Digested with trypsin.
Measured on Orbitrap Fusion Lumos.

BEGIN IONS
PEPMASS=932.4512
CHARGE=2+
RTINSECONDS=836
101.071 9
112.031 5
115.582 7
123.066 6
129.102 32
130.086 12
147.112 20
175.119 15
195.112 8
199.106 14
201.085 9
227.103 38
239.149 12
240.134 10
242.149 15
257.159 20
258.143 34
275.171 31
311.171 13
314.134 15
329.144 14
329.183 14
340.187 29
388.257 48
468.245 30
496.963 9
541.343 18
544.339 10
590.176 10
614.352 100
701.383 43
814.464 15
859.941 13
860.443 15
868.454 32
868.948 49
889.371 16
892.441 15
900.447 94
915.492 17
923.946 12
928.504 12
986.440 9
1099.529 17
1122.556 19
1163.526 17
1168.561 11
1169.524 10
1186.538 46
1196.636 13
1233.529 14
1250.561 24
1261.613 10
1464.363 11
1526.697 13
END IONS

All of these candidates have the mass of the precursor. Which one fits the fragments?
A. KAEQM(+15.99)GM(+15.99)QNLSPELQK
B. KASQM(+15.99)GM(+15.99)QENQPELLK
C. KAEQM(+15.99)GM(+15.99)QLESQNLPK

Option A.

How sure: 0.99
Peak identities: 101.071 (immonium Q) | 129.102 (y1-H2O) | 130.086 (y1-NH3) | 147.112 (y1) | 257.159 (y2-H2O) | 258.143 (y2-NH3) | 275.171 (y2) | 311.171 (b3-H2O) | 314.134 (internal SPE) | 329.144 (internal AEQ) | 329.183 (b3) | 340.187 (internal PEL) | 388.257 (y3) | 468.245 (internal PELQ) | 614.352 (y5) | 701.383 (y6) | 814.464 (y7) | 900.447 (precursor-CH4SO²⁺) | 923.946 (precursor-NH3²⁺) | 928.504 (y8) | 986.440 (b9-CH4SO) | 1099.529 (b10-CH4SO) | 1163.526 (b10) | 1196.636 (y11-CH4SO) | 1233.529 (b11-NH3) | 1250.561 (b11)